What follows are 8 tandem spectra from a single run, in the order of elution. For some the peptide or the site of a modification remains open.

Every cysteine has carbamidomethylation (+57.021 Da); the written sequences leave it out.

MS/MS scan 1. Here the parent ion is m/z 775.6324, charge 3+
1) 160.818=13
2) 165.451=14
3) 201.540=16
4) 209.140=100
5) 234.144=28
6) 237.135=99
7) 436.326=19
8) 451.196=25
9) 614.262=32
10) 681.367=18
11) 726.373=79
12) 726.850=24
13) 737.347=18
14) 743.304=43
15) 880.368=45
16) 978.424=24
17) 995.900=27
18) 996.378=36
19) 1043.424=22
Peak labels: 234.144 y(2) +SK; 451.196 y(4) +GC; 614.262 y(5) +Y; 743.304 y(6) +E; 880.368 y(7) +H; 1043.424 y(8) +Y; 237.135 b(2) +HV; 995.900 y(18)-H3PO4²⁺; 209.140 a(2)
What it could be: {"HVTS(ph)NASDSESSYHEYGCSK": "20%", "HVTSNAS(ph)DSESSYHEYGCSK": "20%", "HVTSNASDS(ph)ESSYHEYGCSK": "20%", "HVTSNASDSES(ph)SYHEYGCSK": "15%", "another sequence or form": "25%"}
These differ only in where the modification sits.
Observed mass: 2323.875 Da

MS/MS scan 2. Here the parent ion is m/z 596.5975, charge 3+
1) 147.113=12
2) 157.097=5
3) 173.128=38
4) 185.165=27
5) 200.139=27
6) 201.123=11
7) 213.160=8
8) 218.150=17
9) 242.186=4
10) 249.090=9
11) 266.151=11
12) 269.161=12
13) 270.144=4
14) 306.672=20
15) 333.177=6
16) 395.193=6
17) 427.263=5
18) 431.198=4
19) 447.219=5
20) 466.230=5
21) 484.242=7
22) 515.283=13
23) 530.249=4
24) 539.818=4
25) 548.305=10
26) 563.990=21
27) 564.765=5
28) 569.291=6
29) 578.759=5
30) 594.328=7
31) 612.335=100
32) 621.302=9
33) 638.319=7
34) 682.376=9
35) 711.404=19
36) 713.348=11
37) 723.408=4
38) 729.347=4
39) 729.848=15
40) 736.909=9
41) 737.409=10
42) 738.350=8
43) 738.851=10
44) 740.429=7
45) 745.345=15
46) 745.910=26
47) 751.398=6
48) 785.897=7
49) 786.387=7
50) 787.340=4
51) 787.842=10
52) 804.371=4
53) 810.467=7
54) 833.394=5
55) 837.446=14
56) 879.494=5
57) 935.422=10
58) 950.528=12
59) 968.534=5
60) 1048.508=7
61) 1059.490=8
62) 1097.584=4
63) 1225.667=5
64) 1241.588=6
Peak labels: 147.113 y(1) +K; 333.177 y(3) +GE; 833.394 y(7); 1059.490 y(9) +PE; 530.249 y(9)²⁺; 201.123 b(2) +TV; 564.765 y(10)-H3PO4²⁺; 1241.588 y(11)-H3PO4; 621.302 y(11)-H3PO4²⁺; 745.345 y(13)-H3PO4²⁺; 431.198 b(4)-H2O; 173.128 a(2)
What it could be: {"TVTM(ox)IS(ph)PEDEQKGEK": "99%"}
Modified residues: oxidation on M4 and phosphorylation on S6 | Formula: C70H119N18O32PS | Monoisotopic mass: 1786.7696 Da | Cleavages seen: 5 of 14 | Observed mass: 1786.771 Da

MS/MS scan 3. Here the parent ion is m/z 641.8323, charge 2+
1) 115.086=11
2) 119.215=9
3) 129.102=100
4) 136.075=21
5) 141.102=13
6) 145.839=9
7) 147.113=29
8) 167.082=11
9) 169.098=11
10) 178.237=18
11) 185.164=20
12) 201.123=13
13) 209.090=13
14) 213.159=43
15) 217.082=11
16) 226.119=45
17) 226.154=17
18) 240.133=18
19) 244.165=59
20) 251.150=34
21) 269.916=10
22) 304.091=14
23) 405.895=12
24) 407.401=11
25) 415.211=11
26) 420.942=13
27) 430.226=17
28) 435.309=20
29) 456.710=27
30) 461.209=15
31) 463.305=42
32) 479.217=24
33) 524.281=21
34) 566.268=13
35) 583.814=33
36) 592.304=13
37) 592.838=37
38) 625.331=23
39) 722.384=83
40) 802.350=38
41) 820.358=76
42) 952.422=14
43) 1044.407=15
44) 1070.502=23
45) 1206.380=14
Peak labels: 147.113 y(1) +K; 244.165 y(2) +P; 820.358 y(7); 479.217 y(8)²⁺ +H; 1070.502 y(9) +L; 213.159 b(2) +VI; 463.305 b(4) +LH; 129.102 y(1)-H2O; 226.154 y(2)-H2O; 524.281 y(5)-H3PO4; 625.331 y(6)-H3PO4; 722.384 y(7)-H3PO4; 802.350 y(7)-H2O; 430.226 y(8)-H3PO4²⁺; 185.164 a(2); 435.309 a(4); 592.838 precursor-H3PO4²⁺; 251.150 int(LH)
What it could be: {"VILHPTPNS(ph)PK": "98%"}
Modified residues: phosphorylation on S9 | Formula: C55H92N15O18P | Monoisotopic mass: 1281.6482 Da | Cleavages seen: 5 of 10 | Organism: Mus musculus | Observed mass: 1281.650 Da

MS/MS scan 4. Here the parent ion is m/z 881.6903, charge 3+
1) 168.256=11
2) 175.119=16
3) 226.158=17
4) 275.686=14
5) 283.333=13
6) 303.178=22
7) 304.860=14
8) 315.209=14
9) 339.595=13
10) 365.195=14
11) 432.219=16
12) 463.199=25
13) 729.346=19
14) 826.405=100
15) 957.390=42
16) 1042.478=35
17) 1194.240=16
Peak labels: 175.119 y(1) +R; 303.178 y(2) +Q; 432.219 y(3) +E; 365.195 b(3) +INH; 957.390 b(9); 729.346 y(6)-H3PO4; 826.405 y(7)-H3PO4; 1042.478 y(9)-H3PO4
What it could be: {"INHTDSSSDLSDCASEPLS(ph)DEQR": "90%"}
Modified residues: phosphorylation on S19 | Formula: C100H160N31O49PS | Monoisotopic mass: 2642.0439 Da | Cleavages seen: 5 of 22 | Organism: Mus musculus | Observed mass: 2642.049 Da

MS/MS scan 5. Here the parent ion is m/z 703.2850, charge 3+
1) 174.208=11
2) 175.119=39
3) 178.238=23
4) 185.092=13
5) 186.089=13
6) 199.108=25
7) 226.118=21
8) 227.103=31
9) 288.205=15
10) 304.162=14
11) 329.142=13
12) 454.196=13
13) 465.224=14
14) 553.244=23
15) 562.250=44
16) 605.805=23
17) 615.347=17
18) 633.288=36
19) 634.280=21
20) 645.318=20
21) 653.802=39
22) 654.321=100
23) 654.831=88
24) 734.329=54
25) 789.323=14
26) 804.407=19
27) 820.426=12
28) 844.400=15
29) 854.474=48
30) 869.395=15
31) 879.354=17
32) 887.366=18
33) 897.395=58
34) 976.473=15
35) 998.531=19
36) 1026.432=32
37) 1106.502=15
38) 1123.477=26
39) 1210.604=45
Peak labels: 175.119 y(1) +R; 304.162 y(2) +E; 562.250 y(4) +EE; 633.288 y(5) +A; 734.329 y(6) +T; 897.395 y(7) +Y; 1026.432 y(8) +E; 1123.477 y(9) +P; 553.244 y(9)-H2O²⁺; 887.366 b(9)-H3PO4
What it could be: {"SSGQESES(ph)IPEYTAEEER": "35%", "S(ph)SGQESESIPEYTAEEER": "20%", "SSGQES(ph)ESIPEYTAEEER": "15%", "SS(ph)GQESESIPEYTAEEER": "15%"}
These differ only in where the modification sits.
Organism: Mus musculus | Observed mass: 2106.833 Da

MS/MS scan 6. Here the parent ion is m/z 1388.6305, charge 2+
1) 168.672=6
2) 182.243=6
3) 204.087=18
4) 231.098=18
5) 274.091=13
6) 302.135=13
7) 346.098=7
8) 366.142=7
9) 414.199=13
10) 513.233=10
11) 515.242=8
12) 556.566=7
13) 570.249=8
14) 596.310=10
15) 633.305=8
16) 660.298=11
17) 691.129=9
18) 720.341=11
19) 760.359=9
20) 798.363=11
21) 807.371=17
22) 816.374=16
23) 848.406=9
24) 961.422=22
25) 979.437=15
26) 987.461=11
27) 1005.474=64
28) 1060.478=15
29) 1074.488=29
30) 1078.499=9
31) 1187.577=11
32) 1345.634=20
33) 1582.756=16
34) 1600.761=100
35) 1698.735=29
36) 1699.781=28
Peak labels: 633.305 y(5); 720.341 y(6) +S; 807.371 y(7) +S; 1005.474 y(9) +PT; 1698.735 y(16); 231.098 b(2) +TE; 302.135 b(3) +A; 816.374 b(8); 979.437 b(9) +Y; 1078.499 b(10) +V; 987.461 y(9)-H2O; 1074.488 y(10)-H3PO4; 1187.577 y(11)-H3PO4; 1345.634 y(13)-H3PO4; 1600.761 y(16)-H3PO4; 513.233 b(5)-H2O; 570.249 b(6)-H2O; 798.363 b(8)-H2O; 961.422 b(9)-H2O; 414.199 int(QGLD)
What it could be: {"TEATQGLDYVPSAGTIS(ph)PTSSLEEDK": "90%"}
Modified residues: phosphorylation on S17 | Formula: C114H183N28O50P | Monoisotopic mass: 2775.2375 Da | Cleavages seen: 9 of 25 | Organism: Mus musculus | Observed mass: 2775.246 Da

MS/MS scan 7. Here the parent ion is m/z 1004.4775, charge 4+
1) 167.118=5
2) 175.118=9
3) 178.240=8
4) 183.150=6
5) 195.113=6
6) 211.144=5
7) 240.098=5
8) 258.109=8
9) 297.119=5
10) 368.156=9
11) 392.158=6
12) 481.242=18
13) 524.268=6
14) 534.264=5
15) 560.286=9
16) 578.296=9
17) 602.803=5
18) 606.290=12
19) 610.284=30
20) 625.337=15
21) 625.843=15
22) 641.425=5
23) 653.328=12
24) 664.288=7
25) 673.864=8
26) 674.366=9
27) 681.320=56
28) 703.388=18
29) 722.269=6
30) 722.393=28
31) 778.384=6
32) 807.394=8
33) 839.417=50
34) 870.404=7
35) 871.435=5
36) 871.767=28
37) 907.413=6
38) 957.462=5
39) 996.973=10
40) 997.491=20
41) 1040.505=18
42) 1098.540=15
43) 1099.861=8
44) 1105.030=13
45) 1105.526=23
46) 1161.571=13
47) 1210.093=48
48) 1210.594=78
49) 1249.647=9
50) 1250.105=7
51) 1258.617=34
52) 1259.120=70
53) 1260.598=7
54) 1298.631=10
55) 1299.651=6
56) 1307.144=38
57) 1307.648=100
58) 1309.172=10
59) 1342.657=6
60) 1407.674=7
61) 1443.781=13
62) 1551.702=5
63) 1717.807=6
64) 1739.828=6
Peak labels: 175.118 y(1) +R; 703.388 y(6); 1739.828 y(17); 870.404 y(17)²⁺; 996.973 y(19)²⁺ +PR; 1040.505 y(20)²⁺ +S; 1105.030 y(21)²⁺ +E; 1161.571 y(22)²⁺ +L; 1210.093 y(23)²⁺ +P; 1258.617 y(24)²⁺ +P; 839.417 y(24)³⁺; 1307.144 y(25)²⁺ +P; 871.767 y(25)³⁺; 1342.657 y(26)²⁺ +A; 1098.540 y(32)³⁺; 258.109 b(2) +EQ; 722.269 b(6); 1250.105 y(24)-NH3²⁺; 1298.631 y(25)-NH3²⁺; 240.098 b(2)-H2O; 481.242 int(PPSAQ); 524.268 int(PPLES); 610.284 int(PPSAQE); 1105.526 y(21)²⁺ isotope; 1210.594 y(23)²⁺ isotope; 1259.120 y(24)²⁺ isotope; 1307.648 y(25)²⁺ isotope
What it could be: {"EQTS(ph)PVPPSAQEAPPPLESPRPPGPPATSGCDLAGTWR": "75%", "EQT(ph)SPVPPSAQEAPPPLESPRPPGPPATSGCDLAGTWR": "10%", "another sequence or form": "15%"}
These differ only in where the modification sits.
Organism: Mus musculus | Observed mass: 4013.881 Da

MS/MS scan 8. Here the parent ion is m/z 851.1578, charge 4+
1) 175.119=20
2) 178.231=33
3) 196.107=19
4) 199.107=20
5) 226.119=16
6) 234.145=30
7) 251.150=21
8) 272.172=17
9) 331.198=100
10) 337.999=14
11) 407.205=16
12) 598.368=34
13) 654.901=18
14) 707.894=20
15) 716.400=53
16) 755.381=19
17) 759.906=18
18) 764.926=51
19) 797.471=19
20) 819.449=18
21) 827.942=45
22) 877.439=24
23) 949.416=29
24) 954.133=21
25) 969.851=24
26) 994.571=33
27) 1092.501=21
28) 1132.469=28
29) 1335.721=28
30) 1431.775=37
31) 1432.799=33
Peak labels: 598.368 y(5); 994.571 y(9); 1431.775 y(14); 716.400 y(14)²⁺; 764.926 y(15)²⁺ +P; 949.416 b(10); 707.894 y(14)-NH3²⁺; 827.942 y(17)-H3PO4²⁺; 1132.469 b(13)-H2O; 226.119 int(PGA)
What it could be: {"SPGAFDMSGVGGSLAESVGS(ph)PPPAATPTPTPPTRK": "50%", "S(ph)PGAFDMSGVGGSLAESVGSPPPAATPTPTPPTRK": "5%", "another sequence or form": "45%"}
These differ only in where the modification sits.
Observed mass: 3400.602 Da

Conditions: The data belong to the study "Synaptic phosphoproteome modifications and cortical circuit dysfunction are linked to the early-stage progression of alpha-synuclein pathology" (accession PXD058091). The origin of the sample is Mus musculus. The sample: strain: C57; material: sensorimotor cortex homogenate; treatment: alpha-synuclein preformed fibrils; time: 3 months post-injection; extract: phosphopeptide enrichment (PolyMAC). Peptides were generated by digestion with trypsin. Instrument: Orbitrap Fusion Lumos; fragmentation: HCD.